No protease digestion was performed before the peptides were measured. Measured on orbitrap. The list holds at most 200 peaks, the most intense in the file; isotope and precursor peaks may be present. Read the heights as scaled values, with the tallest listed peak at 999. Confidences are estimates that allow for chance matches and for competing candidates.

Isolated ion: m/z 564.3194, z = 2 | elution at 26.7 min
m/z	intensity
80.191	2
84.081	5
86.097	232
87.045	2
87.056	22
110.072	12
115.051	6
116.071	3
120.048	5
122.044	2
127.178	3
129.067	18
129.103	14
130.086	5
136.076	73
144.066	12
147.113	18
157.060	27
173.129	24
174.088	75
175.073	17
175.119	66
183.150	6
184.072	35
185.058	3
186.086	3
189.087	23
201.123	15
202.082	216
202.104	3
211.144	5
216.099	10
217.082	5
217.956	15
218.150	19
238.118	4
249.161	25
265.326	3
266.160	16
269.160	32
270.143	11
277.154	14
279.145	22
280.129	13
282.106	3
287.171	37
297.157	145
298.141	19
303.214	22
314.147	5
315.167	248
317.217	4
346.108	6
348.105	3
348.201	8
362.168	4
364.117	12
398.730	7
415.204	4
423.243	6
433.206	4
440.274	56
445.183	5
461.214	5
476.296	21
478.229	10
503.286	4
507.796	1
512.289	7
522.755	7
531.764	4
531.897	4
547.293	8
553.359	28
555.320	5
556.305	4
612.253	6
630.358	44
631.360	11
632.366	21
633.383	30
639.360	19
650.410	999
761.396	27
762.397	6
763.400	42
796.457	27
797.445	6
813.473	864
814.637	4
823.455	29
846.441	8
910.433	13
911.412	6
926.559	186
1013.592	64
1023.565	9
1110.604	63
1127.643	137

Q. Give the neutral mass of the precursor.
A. Using (m/z − 1.00728) × 2, the mass is 1126.624 Da.

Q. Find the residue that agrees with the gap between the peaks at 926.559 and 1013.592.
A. Gap of 87.033 observed, consistent with residue mass 87.032 for serine (S).

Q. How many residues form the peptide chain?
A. 9 amino acid residues.

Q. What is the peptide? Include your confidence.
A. NSIYPIHKR
Conf.: confident

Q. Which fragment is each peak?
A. 175.119 [y1]; 303.214 [y2]; 440.274 [y3]; 553.359 [y4]; 650.410 [y5]; 813.473 [y6]; 926.559 [y7]; 1013.592 [y8]; 202.082 [b2]; 315.167 [b3]; 478.229 [b4]; 423.243 [y3-NH3]; 633.383 [y5-NH3]; 398.730 [y6-NH3^2]; 184.072 [b2-H2O]; 185.058 [b2-NH3]; 297.157 [b3-H2O]; 298.141 [b3-NH3]; 87.056 [a1]; 174.088 [a2]; 287.171 [a3]; 555.320 [parent-H2O^2]; 173.129 [int. SI-CO]; 183.150 [int. PI-CO]; 201.123 [int. SI]; 211.144 [int. PI]; 249.161 [int. IY-CO]; 266.160 [int. HK]; 277.154 [int. IY]; 348.201 [int. PIH]; 476.296 [int. PIHK]; 84.081 [K-NH3 immonium]; 86.097 [L/I immonium]; 110.072 [H immonium]; 136.076 [Y immonium]
Probable co-eluting peptide: DTM(+15.99)MGQQVAK (2+, m/z 562.76): 147.113 [y1]; 217.082 [b2]; 218.150 [y2]; 317.217 [y3]; 364.117 [b3]; 630.358 [y6]; 761.396 [y7]